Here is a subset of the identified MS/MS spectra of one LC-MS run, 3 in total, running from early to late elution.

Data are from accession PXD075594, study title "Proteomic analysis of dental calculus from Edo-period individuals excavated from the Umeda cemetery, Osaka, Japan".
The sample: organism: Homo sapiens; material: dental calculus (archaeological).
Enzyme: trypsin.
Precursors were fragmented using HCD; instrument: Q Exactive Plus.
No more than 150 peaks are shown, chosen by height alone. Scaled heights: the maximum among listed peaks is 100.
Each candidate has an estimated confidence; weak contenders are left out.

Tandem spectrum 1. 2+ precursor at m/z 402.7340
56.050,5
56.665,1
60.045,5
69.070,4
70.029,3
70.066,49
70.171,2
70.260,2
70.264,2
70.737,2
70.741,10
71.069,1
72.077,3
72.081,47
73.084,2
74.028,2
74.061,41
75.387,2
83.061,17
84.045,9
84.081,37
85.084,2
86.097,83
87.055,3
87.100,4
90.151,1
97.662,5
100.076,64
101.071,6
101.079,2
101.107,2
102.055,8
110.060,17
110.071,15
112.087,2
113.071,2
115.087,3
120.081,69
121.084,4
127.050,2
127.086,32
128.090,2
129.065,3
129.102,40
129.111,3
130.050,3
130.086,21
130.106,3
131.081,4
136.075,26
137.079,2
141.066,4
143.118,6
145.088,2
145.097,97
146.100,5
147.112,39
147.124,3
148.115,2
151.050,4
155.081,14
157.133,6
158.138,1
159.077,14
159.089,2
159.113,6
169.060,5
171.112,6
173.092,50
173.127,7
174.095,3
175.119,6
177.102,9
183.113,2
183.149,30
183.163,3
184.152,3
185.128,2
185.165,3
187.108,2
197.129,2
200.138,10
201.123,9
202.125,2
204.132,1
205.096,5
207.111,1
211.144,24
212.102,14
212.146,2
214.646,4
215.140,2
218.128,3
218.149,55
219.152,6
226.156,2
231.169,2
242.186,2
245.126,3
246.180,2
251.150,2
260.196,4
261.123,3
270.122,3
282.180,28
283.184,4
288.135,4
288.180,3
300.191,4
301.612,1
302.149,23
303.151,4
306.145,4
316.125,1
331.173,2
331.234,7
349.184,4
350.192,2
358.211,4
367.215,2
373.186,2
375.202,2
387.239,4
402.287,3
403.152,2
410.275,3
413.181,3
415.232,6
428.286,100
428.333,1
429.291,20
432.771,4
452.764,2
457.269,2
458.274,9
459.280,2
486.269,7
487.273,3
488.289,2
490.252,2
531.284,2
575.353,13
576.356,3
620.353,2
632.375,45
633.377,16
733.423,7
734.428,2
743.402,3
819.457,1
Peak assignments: immonium P at 70.066, immonium T at 74.061, immonium K-NH3 at 84.081, immonium K-NH3+i at 85.084, immonium L/I at 86.097, immonium L/I+i at 87.100, immonium K at 101.107, immonium F at 120.081, immonium F+i at 121.084, y1-H2O at 129.102, y1-NH3 at 130.086, TG-CO internal at 131.081, TG-H2O internal at 141.066, a2 at 145.097, a2+i at 146.100, y1 at 147.112, y1+i at 148.115, b2-H2O at 155.081, IA-CO internal at 157.133, IA-CO internal+i at 158.138, TG internal at 159.077, b2 at 173.092, b2+i at 174.095, GF-CO internal at 177.102, PI-CO internal at 183.149, PI-CO internal+i at 184.152, IA internal at 185.128, y2-H2O at 200.138, y2-NH3 at 201.123, y2-NH3+i at 202.125, GF internal at 205.096, PI internal at 211.144, b3-H2O at 212.102, PI internal+i at 212.146, y4^2 at 214.646, y2 at 218.149, y2+i at 219.152, FP internal at 245.126, PIA internal at 282.180, PIA internal+i at 283.184, TGF-H2O internal at 288.135, y5^2 at 288.180, GFP internal at 302.149, GFP internal+i at 303.151, TGF internal at 306.145, y3 at 331.234, y7-H2O^2 at 358.211, y7^2 at 367.215, y4-H2O at 410.275, GFPI internal at 415.232, y4 at 428.286, y4+i at 429.291, y5 at 575.353, y5+i at 576.356, y6 at 632.375, y6+i at 633.377, y7 at 733.423, y7+i at 734.428
Likeliest peptide: ATGFPIAK
Confidence: 98%
Mods: none

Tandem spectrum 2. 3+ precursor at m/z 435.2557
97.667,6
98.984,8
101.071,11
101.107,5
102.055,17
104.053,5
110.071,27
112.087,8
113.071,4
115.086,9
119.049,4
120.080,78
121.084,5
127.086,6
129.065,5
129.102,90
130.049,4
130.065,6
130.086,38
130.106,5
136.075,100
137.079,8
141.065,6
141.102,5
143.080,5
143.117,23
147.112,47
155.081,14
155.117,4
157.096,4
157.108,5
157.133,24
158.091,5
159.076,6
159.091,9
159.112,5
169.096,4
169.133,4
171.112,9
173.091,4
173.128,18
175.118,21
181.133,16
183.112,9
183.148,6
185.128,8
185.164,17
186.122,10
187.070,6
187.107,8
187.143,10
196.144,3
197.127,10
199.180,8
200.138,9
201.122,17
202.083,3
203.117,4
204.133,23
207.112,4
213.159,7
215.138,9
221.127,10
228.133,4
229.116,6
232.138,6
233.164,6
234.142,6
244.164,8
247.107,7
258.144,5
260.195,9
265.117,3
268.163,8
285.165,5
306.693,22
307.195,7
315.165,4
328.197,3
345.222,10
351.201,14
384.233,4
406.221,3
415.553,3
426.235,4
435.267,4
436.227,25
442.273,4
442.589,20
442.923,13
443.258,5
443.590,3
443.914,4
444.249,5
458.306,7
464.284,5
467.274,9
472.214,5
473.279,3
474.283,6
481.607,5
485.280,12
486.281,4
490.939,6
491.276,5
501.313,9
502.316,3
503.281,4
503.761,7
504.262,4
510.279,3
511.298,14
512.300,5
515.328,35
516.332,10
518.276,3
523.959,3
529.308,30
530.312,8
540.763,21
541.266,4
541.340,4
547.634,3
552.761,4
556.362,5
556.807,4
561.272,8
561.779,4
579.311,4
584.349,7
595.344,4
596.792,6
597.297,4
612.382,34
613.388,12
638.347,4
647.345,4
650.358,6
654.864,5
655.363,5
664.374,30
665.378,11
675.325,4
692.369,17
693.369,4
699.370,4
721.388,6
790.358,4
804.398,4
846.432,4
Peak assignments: immonium R-NH3 at 112.087, b2-NH3^2 at 127.086, immonium Y at 136.075, immonium Y+i at 137.079, y1-H2O at 157.108, y1-NH3 at 158.091, y1 at 175.118, y2 at 232.138, PGL internal at 268.163, y6^2 at 306.693, y6^2+i at 307.195, y3-NH3 at 328.197, y3 at 345.222, b4 at 442.273, y4 at 458.306, a5 at 501.313, a5+i at 502.316, b5-H2O at 511.298, b5-H2O+i at 512.300, y5 at 515.328, y5+i at 516.332, b5 at 529.308, b5+i at 530.312, b11-NH3^2 at 556.807, y6 at 612.382, y6+i at 613.388, a6 at 664.374, a6+i at 665.378, b6 at 692.369, b6+i at 693.369, b8 at 846.432
Likeliest peptide: RIATSYPGLLGR
Confidence: 90%
Mods: none

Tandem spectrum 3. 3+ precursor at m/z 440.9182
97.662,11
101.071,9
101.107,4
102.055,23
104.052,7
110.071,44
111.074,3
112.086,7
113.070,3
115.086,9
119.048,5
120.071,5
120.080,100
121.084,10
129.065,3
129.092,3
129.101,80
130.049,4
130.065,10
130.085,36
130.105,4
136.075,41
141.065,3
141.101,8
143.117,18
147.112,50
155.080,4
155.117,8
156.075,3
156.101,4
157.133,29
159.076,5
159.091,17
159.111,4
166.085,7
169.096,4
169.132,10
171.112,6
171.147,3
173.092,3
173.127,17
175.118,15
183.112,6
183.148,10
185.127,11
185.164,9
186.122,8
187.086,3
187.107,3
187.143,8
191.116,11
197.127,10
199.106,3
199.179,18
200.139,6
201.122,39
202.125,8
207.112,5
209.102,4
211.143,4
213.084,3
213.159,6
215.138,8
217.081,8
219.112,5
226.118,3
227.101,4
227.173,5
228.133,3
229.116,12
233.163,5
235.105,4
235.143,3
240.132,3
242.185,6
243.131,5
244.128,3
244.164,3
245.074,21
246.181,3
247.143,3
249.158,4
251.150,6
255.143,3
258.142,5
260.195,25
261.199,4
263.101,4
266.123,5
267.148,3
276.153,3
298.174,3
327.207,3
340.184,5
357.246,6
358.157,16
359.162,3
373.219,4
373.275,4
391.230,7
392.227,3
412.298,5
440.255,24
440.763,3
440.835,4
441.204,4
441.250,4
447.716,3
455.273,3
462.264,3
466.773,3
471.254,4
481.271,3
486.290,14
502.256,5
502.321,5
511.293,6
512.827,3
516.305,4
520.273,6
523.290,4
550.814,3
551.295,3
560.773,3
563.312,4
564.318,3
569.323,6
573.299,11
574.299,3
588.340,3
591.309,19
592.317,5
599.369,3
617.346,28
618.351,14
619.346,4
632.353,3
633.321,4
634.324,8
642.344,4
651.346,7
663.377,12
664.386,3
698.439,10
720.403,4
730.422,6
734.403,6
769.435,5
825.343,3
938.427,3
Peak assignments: a1 at 101.107, immonium E at 102.055, y1-H2O at 129.101, y1-NH3 at 130.085, immonium Y at 136.075, y1 at 147.112, y3^2 at 187.143, y2-H2O at 242.185, y2 at 260.195, y2+i at 261.199, IDE internal at 358.157, IDE internal+i at 359.162, b3-H2O at 373.219, y3 at 373.275, b3 at 391.230, y7-H2O^2 at 392.227, y4 at 502.321, b4 at 520.273, a5 at 563.312, b5-H2O at 573.299, b5-H2O+i at 574.299, b5 at 591.309, b5+i at 592.317, y5 at 617.346, y5+i at 618.351
Likeliest peptide: KYVEAIDELLK
Confidence: 99%
Mods: none